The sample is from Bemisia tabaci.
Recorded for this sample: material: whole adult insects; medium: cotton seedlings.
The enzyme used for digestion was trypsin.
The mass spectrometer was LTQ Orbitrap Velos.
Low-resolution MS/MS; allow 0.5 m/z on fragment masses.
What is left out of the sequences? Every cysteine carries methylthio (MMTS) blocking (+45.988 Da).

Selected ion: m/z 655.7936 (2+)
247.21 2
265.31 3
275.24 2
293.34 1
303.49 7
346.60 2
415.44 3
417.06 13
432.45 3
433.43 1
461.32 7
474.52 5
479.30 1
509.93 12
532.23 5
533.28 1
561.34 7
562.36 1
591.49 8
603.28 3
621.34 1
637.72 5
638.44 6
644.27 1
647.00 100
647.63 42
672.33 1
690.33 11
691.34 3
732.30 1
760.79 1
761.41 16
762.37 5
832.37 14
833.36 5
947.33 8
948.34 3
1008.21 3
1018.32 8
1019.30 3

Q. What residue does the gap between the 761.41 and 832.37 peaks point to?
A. That is a gap of 70.96, so it matches alanine (A) (residue mass 71.04).

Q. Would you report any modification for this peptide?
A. No, there is none to report.

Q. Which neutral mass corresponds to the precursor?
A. The expression (m/z − 1.00728) × 2 evaluates to 1309.573 Da.

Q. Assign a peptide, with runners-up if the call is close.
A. EYADAAEEEKR, confident, 99%

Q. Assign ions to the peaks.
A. p-H2O^2+ = 647.00; p-NH3^2+ = 647.63; y6 = 761.41; y7 = 832.37; y7^2+ = 417.06; y9^2+ = 509.93; y5 = 690.33; y10^2+ = 591.49; y8 = 947.33; y9 = 1018.32; y4 = 561.34; b4-H2O = 461.32; y8^2+ = 474.52; b5-H2O = 532.23; y6 isotope = 762.37; y7 isotope = 833.36; y3 = 432.45; b9 = 1008.21; y5 isotope = 691.34; b6-H2O = 603.28; y8 isotope = 948.34; y9 isotope = 1019.30; y4 isotope = 562.36; b5-H2O isotope = 533.28; y3 isotope = 433.43

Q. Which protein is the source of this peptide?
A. Cathepsin propeptide inhibitor domain-containing protein (BEMITA_LOCUS4827, A0A9P0A3K2), residues 62 to 72; it is shared, with other genes numbering 1.

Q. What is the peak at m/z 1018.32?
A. m/z 1018.32 corresponds to y9, i.e. the last 9 residues (ADAAEEEKR), charge 1+.

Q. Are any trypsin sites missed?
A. Cleavage did not occur after K10; the total is 1.